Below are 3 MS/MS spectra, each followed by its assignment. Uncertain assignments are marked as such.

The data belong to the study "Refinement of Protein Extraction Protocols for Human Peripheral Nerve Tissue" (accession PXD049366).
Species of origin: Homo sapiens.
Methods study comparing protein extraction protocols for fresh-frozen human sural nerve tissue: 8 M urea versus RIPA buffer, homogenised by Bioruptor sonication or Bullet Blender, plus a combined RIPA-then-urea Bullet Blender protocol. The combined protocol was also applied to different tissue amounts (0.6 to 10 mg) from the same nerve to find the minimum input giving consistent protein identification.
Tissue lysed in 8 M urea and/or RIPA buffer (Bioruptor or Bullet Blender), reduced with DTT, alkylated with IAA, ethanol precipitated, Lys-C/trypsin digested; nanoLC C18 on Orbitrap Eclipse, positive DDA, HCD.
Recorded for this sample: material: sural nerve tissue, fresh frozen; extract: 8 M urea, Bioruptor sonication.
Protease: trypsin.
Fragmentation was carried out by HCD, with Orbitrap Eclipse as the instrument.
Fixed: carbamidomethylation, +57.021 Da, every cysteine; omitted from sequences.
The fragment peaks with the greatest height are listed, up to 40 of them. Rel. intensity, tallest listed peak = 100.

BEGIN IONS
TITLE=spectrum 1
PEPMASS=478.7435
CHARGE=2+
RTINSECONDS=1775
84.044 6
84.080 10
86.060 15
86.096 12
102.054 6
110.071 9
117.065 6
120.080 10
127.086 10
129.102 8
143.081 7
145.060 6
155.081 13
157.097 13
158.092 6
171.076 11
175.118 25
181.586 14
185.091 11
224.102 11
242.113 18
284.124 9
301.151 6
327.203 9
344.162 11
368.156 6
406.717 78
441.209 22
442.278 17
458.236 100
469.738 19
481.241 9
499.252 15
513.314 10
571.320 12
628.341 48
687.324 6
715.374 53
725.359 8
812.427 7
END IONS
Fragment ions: y4 at 458.236, y8(2+) at 406.717, y7 at 715.374, y6 at 628.341, y1 at 175.118, y4-NH3 at 441.209, prec-H2O(2+) at 469.738, b3 at 242.113, b6 at 499.252, int PS-CO at 157.097, int GP at 155.081, y5 at 571.320, immonium L/I at 86.096, int PS at 185.091, b3-H2O at 224.102, int GP-CO at 127.086, int PGE at 284.124, b6-H2O at 481.241, y8 at 812.427, immonium E-H2O at 84.044, immonium E at 102.054, b5-H2O at 368.156, a2 at 117.065, y1-NH3 at 158.092, b2 at 145.060
Putative IDs: {"SGPSGLPGER": "99%"}
Molecular formula: C39H65N13O15
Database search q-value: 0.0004
Peptide ends: one end was not made by the enzyme

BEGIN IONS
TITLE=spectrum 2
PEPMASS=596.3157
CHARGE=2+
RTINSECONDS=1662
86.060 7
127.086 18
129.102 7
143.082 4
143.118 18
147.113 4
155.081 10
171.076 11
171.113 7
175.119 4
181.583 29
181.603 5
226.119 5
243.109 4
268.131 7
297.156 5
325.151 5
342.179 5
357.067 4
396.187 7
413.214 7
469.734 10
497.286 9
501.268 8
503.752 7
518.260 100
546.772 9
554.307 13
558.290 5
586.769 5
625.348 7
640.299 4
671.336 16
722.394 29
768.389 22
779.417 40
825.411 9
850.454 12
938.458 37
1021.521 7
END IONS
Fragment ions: y9 at 779.417, y8 at 722.394, a2 at 143.118, y6 at 554.307, y10 at 850.454, y5 at 497.286, y12 at 1021.521, b5-NH3 at 396.187, b2 at 171.113, y7 at 625.348, b5 at 413.214, int AGPA at 297.156, b4-NH3 at 325.151, int AGP at 226.119, b4 at 342.179, y1 at 175.119, int GNA at 243.109
Putative IDs: {"AVGNAGPAGPAGPR": "99%"}
Molecular formula: C50H82N18O16
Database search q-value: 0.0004
Peptide ends: one end was not made by the enzyme

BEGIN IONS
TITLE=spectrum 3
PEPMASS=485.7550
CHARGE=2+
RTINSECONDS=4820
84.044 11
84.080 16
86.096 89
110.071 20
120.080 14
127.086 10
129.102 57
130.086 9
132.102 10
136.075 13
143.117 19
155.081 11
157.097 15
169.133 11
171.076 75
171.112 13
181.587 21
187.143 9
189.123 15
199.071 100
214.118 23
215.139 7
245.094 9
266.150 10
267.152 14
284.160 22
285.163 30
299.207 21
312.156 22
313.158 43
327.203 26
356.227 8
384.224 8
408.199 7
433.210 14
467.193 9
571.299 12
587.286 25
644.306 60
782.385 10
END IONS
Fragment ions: immonium L/I at 86.096, y7 at 644.306, a2 at 129.102, b4 at 327.203, y6 at 587.286, b3 at 214.118, a4 at 299.207, y2 at 189.123, b2 at 157.097, y4 at 433.210, y2-H2O at 171.112, b9 at 782.385, y1 at 132.102, a5 at 356.227, b5 at 384.224
Putative IDs: {"GVGLGPGPM[Oxidation]GL": "45%", "GVGLGP[Oxidation]GPMGL": "30%", "GVGLGPGP[Oxidation]MGL": "20%"}
The site of the modification is ambiguous.